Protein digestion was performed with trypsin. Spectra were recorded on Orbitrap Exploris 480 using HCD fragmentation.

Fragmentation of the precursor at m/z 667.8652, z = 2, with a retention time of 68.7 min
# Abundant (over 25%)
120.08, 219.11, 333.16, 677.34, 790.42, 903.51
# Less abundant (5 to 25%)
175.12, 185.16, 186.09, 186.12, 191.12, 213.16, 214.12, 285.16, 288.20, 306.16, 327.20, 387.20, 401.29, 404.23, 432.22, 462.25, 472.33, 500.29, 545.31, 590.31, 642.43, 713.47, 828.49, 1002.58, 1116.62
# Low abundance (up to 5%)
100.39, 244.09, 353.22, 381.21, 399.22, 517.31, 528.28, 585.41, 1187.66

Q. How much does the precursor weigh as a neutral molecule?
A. A neutral mass of 1333.716 Da follows from (m/z − 1.00728) × 2.

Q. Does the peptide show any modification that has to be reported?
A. The answer is no.

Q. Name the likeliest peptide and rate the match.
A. FANVLLSQGVMR
Match confidence: 0.99

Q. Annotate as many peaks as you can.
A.
120.08 → Imm-F
175.12 → y1
186.09 → int. AN
186.12 → int. NV-CO
191.12 → a2
214.12 → int. NV
219.11 → b2
285.16 → int. ANV
306.16 → y2
327.20 → int. NVL
333.16 → b3
387.20 → y7-NH3^2
404.23 → a4
432.22 → b4
462.25 → y4
517.31 → a5
528.28 → b5-NH3
545.31 → b5
590.31 → y5
677.34 → y6
790.42 → y7
903.51 → y8
1002.58 → y9
1116.62 → y10
1187.66 → y11
Likely also present: VLEGLSGANSDQDAGIAIIR [z=3] - b2 213.16, y2 288.20, b4 399.22, y3 401.29, y4 472.33, y5 585.41, y6 642.43, y7 713.47, y8 828.49